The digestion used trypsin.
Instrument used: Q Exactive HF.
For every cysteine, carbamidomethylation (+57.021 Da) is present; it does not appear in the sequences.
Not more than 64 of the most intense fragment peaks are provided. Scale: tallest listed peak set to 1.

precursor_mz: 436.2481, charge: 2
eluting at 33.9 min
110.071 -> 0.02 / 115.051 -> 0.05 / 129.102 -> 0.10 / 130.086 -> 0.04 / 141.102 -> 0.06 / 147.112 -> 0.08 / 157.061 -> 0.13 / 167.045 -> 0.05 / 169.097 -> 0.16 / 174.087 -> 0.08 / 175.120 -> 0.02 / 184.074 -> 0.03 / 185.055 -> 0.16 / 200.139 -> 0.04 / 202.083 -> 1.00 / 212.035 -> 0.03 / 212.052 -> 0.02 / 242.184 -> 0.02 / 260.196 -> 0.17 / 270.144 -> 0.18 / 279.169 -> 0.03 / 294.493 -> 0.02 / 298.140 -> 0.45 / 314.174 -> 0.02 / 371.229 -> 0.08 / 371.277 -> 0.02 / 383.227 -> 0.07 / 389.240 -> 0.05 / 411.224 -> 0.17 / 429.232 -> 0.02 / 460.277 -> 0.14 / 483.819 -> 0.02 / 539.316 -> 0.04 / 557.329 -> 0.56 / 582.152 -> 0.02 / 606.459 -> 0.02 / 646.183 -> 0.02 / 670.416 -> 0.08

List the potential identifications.
NSIPALEK
Chance of being right: 0.90
Competing matches: NSIPAELK 0.05

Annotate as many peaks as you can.
129.102 -> y1-H2O, 130.086 -> y1-NH3, 141.102 -> int(PA-CO), 147.112 -> y1, 169.097 -> int(PA), 174.087 -> a2, 184.074 -> b2-H2O, 185.055 -> b2-NH3, 202.083 -> b2, 279.169 -> y5++, 298.140 -> b3-NH3, 314.174 -> int(ALE), 371.229 -> y3-H2O, 389.240 -> y3, 411.224 -> int(PALE), 460.277 -> y4, 539.316 -> y5-H2O, 557.329 -> y5, 670.416 -> y6

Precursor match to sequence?
Calc. m/z 436.2478, error +0.6 ppm.

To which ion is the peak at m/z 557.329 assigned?
The peak at m/z 557.329 belongs to y5, i.e. the last 5 residues (PALEK), charge 1+.

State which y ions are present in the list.
y1, y3, y4, y5 and y6.

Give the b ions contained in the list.
b2.